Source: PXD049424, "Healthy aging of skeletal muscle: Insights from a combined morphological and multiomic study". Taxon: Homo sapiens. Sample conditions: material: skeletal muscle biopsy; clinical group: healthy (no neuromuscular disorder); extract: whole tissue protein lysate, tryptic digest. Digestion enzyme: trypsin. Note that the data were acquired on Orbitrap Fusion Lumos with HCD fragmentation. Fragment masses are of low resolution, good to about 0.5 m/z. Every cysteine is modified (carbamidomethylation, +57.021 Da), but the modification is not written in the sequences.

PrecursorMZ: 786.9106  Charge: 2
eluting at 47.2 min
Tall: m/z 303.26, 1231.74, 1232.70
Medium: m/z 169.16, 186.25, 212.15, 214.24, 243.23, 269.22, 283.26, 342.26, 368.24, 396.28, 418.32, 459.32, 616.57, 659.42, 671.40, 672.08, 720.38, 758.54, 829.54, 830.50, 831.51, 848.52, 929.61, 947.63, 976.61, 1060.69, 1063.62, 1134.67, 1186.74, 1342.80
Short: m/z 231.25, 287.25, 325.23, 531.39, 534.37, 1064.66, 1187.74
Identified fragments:
186.25: a(2)
214.24: b(2)
303.26: y(3)
325.23: b(3)-NH3
342.26: b(3)
418.32: y(4)
531.39: y(5)
616.57: y(12)(2+)
659.42: y(6)
671.40: y(13)-H2O(2+)
758.54: y(7)
829.54: y(8)
976.61: y(9)
1063.62: y(10)
1064.66: y(10) M+1
1134.67: y(11)
1231.74: y(12)
1232.70: y(12) M+1
1342.80: y(13)-NH3
Sequence: VNQPASFAVQLN[+0.9840]GAR, strong
Elemental formula: C68H109N21O22; Monoisotopic mass: 1571.8056 Da; Matched intensity: 63%; Observed mass: 1571.807 Da